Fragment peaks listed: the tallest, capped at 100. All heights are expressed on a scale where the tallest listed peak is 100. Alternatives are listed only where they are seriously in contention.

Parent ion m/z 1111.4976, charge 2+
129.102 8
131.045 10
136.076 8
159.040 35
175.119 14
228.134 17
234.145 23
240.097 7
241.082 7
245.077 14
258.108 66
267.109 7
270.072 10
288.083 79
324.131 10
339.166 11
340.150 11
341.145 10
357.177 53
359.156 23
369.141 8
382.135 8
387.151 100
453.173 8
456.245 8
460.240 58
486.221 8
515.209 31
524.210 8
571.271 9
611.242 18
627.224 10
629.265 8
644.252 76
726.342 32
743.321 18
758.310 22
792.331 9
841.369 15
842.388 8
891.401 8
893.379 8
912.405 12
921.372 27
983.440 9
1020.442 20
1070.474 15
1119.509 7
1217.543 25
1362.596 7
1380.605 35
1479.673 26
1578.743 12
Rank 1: [Carbamyl]-DEVQEVVYFSAADHEPESK, probability 0.99
Molecular formula: C96H140N24O37
Calculated monoisotopic mass: 2220.9811 Da
Intensity explained: 83%
Source protein: Secernin-1 (SCRN1, Q12765)
Protein positions: 33-51
Observed mass: 2220.981 Da
Residues whose order the peaks leave open: H14-E15, P16-E17, S18-K19
Annotation: [(129.10, "y1-H2O"), (131.05, "a1"), (136.08, "imm. Y"), (159.04, "b1"), (228.13, "VQ internal"), (234.15, "y2"), (240.10, "QE-H2O internal"), (258.11, "QE internal"), (267.11, "HE internal"), (270.07, "b2-H2O"), (288.08, "b2"), (324.13, "ADH internal"), (339.17, "EVQ-H2O internal"), (357.18, "EVQ internal"), (359.16, "a3"), (369.14, "b3-H2O"), (382.14, "DHE internal"), (387.15, "b3"), (453.17, "ADHE internal"), (456.25, "VQEV internal"), (460.24, "y4"), (486.22, "EVQE internal"), (515.21, "b4"), (571.27, "y5-H2O"), (627.22, "b5-NH3"), (644.25, "b5"), (726.34, "y6"), (743.32, "b6"), (841.37, "y7"), (842.39, "b7"), (912.41, "y8"), (983.44, "y9"), (1070.47, "y10"), (1217.54, "y11"), (1362.60, "y12-H2O"), (1380.61, "y12"), (1479.67, "y13"), (1578.74, "y14")]

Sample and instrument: The material is from Homo sapiens. Digestion: trypsin. Fragmentation = HCD.